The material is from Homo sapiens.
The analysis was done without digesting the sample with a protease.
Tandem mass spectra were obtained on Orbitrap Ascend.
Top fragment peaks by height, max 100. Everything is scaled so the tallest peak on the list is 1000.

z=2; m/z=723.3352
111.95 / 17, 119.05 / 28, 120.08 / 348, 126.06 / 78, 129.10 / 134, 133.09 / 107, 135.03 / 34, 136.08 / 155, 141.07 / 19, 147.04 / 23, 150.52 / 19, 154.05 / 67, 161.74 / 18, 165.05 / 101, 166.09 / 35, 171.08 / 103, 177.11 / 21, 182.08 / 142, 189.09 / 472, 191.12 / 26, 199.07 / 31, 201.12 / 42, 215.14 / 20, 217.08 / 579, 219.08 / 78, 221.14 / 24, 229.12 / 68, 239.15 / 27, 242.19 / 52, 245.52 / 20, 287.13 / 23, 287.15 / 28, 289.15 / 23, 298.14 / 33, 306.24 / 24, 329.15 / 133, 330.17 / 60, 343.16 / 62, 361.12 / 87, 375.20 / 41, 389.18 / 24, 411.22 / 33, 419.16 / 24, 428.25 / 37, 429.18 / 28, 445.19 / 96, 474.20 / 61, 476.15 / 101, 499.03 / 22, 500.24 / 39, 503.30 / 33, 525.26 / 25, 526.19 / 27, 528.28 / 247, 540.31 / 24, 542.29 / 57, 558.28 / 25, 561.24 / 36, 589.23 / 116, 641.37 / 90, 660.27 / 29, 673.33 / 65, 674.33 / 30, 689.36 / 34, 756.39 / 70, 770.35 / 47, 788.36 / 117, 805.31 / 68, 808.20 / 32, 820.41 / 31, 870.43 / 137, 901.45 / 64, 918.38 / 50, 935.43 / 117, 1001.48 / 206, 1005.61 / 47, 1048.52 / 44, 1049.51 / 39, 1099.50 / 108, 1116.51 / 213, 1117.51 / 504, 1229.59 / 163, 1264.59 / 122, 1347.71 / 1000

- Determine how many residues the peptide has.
  12 residues long.

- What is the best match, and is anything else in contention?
  SEIDMNDIKAFY (99%)

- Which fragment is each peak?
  [(120.08, "Imm-F"), (136.08, "Imm-Y"), (182.08, "y1"), (189.09, "a2"), (199.07, "b2-H2O"), (201.12, "internal ID-CO"), (217.08, "b2"), (229.12, "internal ID"), (242.19, "internal IK"), (329.15, "y2"), (330.17, "b3"), (343.16, "internal NDI"), (361.12, "internal DMN"), (428.25, "internal DIKA"), (445.19, "b4"), (474.20, "internal IDMN"), (476.15, "internal DMND"), (528.28, "y4"), (641.37, "y5"), (756.39, "y6"), (805.31, "b7"), (870.43, "y7"), (918.38, "b8"), (1001.48, "y8"), (1099.50, "b10-H2O"), (1116.51, "y9"), (1117.51, "b10"), (1229.59, "y10"), (1264.59, "b11")]